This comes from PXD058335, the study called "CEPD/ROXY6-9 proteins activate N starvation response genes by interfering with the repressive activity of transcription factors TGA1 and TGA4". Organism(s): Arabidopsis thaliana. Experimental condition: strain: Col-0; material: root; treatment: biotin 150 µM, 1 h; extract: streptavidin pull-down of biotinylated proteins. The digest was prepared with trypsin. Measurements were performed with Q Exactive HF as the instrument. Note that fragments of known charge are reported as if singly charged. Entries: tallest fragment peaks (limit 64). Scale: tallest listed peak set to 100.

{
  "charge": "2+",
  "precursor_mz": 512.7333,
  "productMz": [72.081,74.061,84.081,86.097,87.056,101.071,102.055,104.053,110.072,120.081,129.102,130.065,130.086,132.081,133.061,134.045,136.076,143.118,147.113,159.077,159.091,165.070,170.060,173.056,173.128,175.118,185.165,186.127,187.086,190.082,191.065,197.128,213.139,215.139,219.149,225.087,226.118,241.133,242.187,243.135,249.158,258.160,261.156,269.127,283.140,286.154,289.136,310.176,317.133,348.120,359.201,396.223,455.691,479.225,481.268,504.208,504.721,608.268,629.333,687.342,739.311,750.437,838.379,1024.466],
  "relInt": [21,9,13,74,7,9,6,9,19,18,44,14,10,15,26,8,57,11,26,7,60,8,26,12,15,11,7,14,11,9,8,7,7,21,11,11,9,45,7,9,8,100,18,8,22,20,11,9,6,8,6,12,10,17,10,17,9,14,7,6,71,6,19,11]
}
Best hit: WVMESMNK
Reliability: secure, 99%
Modifications: none; Theoretical neutral mass: 1023.4518 Da; Share of listed intensity explained: 41%; Bonds covered: 6 of 7; Neutral mass: 1023.452 Da; Cleavage: one end was not made by the enzyme; Order not fixed by the main ion series: S5-M6
Ion assignments: immonium V 72.081; immonium K-NH3 84.081; immonium N 87.056; immonium E 102.055; immonium M 104.053; y1-H2O 129.102; y1-NH3 130.086; y1 147.113; immonium W 159.091; a2 258.160; y2 261.156; b2 286.154; int MES 348.120; y4 479.225; y5 608.268; y6 739.311; y7 838.379